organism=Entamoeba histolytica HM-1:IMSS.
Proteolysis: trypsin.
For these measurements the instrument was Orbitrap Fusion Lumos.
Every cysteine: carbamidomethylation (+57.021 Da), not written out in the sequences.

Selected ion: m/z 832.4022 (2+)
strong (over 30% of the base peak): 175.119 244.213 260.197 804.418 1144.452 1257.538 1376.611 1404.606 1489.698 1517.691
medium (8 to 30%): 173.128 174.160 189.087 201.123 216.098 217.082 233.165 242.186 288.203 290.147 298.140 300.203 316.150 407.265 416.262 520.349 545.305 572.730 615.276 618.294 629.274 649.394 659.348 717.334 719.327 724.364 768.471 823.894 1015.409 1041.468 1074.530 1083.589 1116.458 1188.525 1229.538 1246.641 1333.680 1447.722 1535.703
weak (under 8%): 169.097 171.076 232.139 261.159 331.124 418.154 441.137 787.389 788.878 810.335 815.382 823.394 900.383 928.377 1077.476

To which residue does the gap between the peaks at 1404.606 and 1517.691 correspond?
Spacing 113.085 -> leucine or isoleucine (L/I), residue mass 113.084.

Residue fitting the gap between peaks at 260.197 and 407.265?
The interval measures 147.068 and matches phenylalanine (F), residue mass 147.068.

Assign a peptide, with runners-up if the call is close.
1. SENSYYRDELFLK - 99%

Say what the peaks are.
260.197 y2; 407.265 y3; 520.349 y4; 649.394 y5; 1083.589 y8; 1246.641 y9; 1333.680 y10; 1447.722 y11; 724.364 y11++; 788.878 y12++; 217.082 b2; 331.124 b3; 418.154 b4; 900.383 b7; 1015.409 b8; 1144.452 b9; 572.730 b9++; 1257.538 b10; 629.274 b10++; 1404.606 b11; 1517.691 b12; 242.186 y2-H2O; 189.087 a2; 1116.458 a9; 1229.538 a10; 1376.611 a11; 1489.698 a12; 823.394 p-H2O++; 823.894 p-NH3++; 233.165 int LF-CO; 261.159 int LF

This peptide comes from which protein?
AP-3 complex subunit delta (EHI_164810, C4M1X4), residues 385 to 397.

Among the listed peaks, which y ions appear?
y2, y3, y4, y5, y8, y9, y10, y11 and y12.

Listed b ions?
b2, b3, b4, b7, b8, b9, b10, b11 and b12.

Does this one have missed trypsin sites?
1 missed, following R7.